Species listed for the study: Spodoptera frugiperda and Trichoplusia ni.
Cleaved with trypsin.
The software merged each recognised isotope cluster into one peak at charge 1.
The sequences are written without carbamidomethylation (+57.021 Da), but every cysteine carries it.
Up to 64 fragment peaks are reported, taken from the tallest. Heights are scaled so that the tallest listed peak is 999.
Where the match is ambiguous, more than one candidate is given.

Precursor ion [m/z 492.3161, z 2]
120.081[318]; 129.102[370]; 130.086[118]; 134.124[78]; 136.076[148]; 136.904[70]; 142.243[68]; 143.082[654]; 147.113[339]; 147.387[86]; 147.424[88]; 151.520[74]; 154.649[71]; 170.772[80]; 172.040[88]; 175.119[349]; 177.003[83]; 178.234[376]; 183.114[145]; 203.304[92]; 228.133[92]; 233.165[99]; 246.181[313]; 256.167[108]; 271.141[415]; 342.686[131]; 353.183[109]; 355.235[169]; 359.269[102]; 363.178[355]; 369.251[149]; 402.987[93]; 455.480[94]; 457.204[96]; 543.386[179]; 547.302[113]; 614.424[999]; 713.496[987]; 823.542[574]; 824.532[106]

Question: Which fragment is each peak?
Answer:
ion	m/z
y6	614.424
y7	713.496
b2	143.082
b3	271.141
y1-18	129.102
y1	147.113
y2	246.181
y5	543.386
int(VAAL)	355.235
int(AALI)	369.251
y1-17	130.086
b4-17	353.183
int(AAL)	256.167
y8-17	824.532
y3	359.269
int(QV)	228.133

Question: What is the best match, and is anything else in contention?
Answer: AAQVAALIVK
Conf.: very strong